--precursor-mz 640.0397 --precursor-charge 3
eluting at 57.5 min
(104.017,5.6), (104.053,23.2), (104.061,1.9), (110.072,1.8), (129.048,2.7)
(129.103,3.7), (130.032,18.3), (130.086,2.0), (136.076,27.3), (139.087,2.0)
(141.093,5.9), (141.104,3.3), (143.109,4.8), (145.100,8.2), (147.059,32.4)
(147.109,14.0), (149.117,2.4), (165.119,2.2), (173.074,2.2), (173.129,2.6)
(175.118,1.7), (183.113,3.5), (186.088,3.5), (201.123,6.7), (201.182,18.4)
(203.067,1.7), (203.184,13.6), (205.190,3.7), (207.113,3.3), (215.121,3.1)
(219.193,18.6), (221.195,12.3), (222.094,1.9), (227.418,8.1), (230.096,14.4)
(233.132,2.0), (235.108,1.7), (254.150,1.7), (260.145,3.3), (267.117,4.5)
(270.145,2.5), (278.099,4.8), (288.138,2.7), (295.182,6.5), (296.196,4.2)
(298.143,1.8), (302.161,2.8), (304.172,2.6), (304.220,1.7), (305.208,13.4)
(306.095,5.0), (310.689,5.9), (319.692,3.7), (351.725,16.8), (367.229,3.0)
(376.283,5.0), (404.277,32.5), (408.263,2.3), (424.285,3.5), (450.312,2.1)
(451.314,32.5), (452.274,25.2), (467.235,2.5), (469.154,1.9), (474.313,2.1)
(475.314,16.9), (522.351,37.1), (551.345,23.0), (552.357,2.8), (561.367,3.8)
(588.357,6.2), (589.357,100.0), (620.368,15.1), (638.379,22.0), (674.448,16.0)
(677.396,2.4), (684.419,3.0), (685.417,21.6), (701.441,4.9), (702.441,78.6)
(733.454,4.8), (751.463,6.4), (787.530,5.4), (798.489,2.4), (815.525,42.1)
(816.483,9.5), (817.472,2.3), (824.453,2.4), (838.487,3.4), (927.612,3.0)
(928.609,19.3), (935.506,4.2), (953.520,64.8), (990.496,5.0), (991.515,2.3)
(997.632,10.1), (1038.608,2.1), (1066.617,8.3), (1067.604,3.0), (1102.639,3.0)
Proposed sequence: (itraq8)-VANLLLC(pam)MYAK(itraq8) (90%)
Precursor error: -3.6 ppm; Bonds covered: 10 of 10; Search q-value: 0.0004; From protein: Ragulator complex protein LAMTOR2 (LAMTOR2, A0A452G7R0); Protein positions: 86-96; Organism: Capra hircus; Measured neutral mass: 1917.097 Da; Residues whose order the peaks leave open: none
Fragment matches:
mz,ion
451.314,y1+ +K(itraq8)
522.351,y2+ +A
685.417,y3+ +Y
990.496,y5+ +C(pam)M
404.277,b1+ +(itraq8)-V
475.314,b2+ +A
589.357,b3+ +N
702.441,b4+ +L
815.525,b5+ +L
928.609,b6+ +L
1102.639,b7+ +C(pam)
798.489,b5-NH3+
376.283,a1+
561.367,a3+
674.448,a4+
787.530,a5+
186.088,int. AN
207.113,int. YA-CO
235.108,int. YA
288.138,int. LC(pam)
469.154,int. C(pam)MY
104.053,M immonium
136.076,Y immonium
305.208,intact tag

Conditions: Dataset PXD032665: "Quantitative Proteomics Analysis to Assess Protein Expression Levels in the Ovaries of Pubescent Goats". The origin of the sample is Capra hircus. Sample conditions: strain: Anhui white goat; material: ovary; itraq mix: prepubertal and pubertal ovaries. Protease for the digest: trypsin. The instrument used was Q Exactive HF.